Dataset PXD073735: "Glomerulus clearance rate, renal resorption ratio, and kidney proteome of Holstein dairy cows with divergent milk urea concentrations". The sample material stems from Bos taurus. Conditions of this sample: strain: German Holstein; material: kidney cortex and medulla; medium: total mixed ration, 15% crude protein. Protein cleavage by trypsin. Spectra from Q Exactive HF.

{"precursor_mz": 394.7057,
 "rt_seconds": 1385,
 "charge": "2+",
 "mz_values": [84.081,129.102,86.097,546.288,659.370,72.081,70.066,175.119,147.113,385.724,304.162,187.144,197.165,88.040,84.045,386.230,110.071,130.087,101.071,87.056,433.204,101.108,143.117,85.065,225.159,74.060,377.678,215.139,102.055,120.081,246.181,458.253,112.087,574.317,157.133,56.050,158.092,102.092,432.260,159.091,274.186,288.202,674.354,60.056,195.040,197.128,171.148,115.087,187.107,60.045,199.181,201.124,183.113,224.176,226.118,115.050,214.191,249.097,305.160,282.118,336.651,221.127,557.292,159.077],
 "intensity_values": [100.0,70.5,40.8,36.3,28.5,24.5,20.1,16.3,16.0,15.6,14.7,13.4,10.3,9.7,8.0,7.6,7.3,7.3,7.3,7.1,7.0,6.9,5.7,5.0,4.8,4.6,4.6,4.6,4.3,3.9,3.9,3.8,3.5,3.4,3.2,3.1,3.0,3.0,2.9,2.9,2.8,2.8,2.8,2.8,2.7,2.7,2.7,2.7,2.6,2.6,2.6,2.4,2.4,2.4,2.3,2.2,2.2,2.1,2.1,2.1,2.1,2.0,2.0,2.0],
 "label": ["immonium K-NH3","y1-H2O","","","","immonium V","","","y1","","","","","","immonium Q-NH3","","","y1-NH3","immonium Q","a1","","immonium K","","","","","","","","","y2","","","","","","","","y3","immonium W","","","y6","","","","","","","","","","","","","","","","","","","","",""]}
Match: NGGQWVK [90%]
Modifications: none; Elemental formula: C35H53N11O10; Precursor error: -1.1 ppm; Intensity explained: 43%; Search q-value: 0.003